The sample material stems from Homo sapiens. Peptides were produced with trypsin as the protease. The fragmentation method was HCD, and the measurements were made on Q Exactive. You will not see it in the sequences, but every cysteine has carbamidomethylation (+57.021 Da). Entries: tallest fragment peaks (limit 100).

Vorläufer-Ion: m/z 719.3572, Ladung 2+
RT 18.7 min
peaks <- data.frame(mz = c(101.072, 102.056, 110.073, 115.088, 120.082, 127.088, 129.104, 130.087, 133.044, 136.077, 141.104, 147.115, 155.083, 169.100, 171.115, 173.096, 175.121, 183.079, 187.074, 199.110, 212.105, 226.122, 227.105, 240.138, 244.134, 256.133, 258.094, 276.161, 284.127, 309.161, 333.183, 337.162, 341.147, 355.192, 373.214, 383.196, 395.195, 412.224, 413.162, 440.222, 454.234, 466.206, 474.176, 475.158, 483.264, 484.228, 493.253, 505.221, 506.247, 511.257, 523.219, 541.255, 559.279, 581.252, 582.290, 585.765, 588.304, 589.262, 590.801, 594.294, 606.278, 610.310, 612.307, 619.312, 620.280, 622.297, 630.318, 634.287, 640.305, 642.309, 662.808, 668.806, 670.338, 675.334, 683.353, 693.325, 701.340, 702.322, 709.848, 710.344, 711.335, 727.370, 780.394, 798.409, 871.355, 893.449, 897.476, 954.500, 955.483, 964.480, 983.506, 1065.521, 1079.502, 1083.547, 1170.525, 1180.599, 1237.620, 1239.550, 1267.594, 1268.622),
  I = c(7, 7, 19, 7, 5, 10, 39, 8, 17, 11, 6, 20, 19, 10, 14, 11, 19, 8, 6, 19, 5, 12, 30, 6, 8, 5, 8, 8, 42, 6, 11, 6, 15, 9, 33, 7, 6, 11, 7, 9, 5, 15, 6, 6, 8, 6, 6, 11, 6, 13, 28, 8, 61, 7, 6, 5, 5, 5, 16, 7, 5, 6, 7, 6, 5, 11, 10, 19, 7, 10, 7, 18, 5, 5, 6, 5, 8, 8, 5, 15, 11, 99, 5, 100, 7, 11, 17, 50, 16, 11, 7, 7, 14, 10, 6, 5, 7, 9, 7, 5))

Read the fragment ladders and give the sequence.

For precursor m/z 719.3572 and charge 2+: neutral mass 1436.700 Da.

y series, read from the C-terminus, beginning at water plus a proton (19.018):
y1 147.115: +128.097 = K
y2 276.161: +129.046 = E
y3 333.183: +57.022 = G
y5 559.279: +226.096 = a gap that could be E + P
y6 630.318: +71.039 = A
y7 727.370: +97.052 = P
y8 798.409: +71.039 = A
y9 897.476: +99.067 = V
y10 954.500: +57.024 = G
y11 1083.547: +129.047 = E
y12 1180.599: +97.052 = P
y13 1237.620: +57.021 = G
From the final y ion to the full peptide (MH+): 200.09 = a gap that could be A + E

Series: b; read from: N-terminus; start: a proton (1.007):
b ion 640.305: +639.298 = a gap of unknown composition
b ion 711.335: +71.030 = A

These steps get as far as [200.09 Da]GPEGVAPA[226.096 Da]GEK, leaving the gaps open.

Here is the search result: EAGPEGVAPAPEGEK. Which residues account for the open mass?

The gap of 200.09 is EA, calculated 200.080.
The gap of 226.096 is PE, calculated 226.095.
Calculated mass 1436.678 Da; observed 1436.700 Da.

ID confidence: confident
Assigned peaks:
y1 147.115
y2 276.161
y3 333.183
y5 559.279
y6 630.318
y7 727.370
y8 798.409
y9 897.476
y10 954.500
y11 1083.547
y12 1180.599
y12(2+) 590.801
y13 1237.620
y13(2+) 619.312
b7 640.305
b8 711.335
y1-H2O 129.104
y1-NH3 130.087
y6-H2O 612.307
y8-H2O 780.394
y11-H2O 1065.521
y12-NH3(2+) 582.290
y13-H2O(2+) 610.310
b2-H2O 183.079
b5-H2O 466.206
b6-H2O 523.219
b7-H2O 622.297
b8-H2O 693.325
a1 102.056
a2 173.096
precursor-H2O(2+) 710.344
internal GP-CO 127.088
internal AP-CO 141.104
internal GP 155.083
internal AP 169.100
internal VA 171.115
internal EG 187.074
internal PE-CO 199.110
internal AGP 226.122
internal PE 227.105
internal APA 240.138
internal GPE 284.127
internal PEGV 383.196
internal PAPE 395.195
internal PEGVA 454.234